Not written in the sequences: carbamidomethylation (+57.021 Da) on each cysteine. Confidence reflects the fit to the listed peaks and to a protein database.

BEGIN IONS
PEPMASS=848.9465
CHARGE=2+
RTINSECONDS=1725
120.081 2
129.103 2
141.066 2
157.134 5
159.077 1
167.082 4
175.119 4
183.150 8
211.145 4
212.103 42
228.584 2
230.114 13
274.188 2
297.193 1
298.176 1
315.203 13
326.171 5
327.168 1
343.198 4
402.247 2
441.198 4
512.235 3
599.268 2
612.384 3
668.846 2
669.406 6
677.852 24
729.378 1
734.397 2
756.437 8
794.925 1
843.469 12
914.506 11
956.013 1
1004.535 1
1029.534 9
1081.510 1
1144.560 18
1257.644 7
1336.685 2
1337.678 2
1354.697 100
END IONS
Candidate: ASAIPLDDASSGPIQVR
Assignment confidence: 99%
Runners-up: none close
Molecular formula: C72H121N21O26; Intensity explained: 93%; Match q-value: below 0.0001; Organism: Homo sapiens; Measured neutral mass: 1695.878 Da
Ions assigned:
141.07  b2-H2O
159.08  b2
175.12  y1
183.15  IP-CO internal
211.15  IP internal
212.10  b3-H2O
230.11  b3
274.19  y2
315.20  a4
326.17  PLD internal
343.20  b4
402.25  y3
441.20  PLDD internal
512.24  PLDDA internal
599.27  PLDDAS internal
612.38  y5
668.85  y13-H2O 2+
669.41  y6
677.85  y13 2+
734.40  y14 2+
756.44  y7
843.47  y8
914.51  y9
1029.53  y10
1144.56  y11
1257.64  y12
1336.69  y13-H2O
1337.68  y13-NH3
1354.70  y13

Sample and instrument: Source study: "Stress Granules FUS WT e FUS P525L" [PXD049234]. Sample source (organism): Homo sapiens. Conditions of this sample: material: stress granule immunoprecipitate; genotype: FUS wild type; treatment: anti-GFP pull-down (GFP-G3BP1); stress: sodium arsenite 0.5 mM. Digestion of the proteins employed trypsin. The mass spectrometer used was Orbitrap Exploris 480, with HCD as the fragmentation method.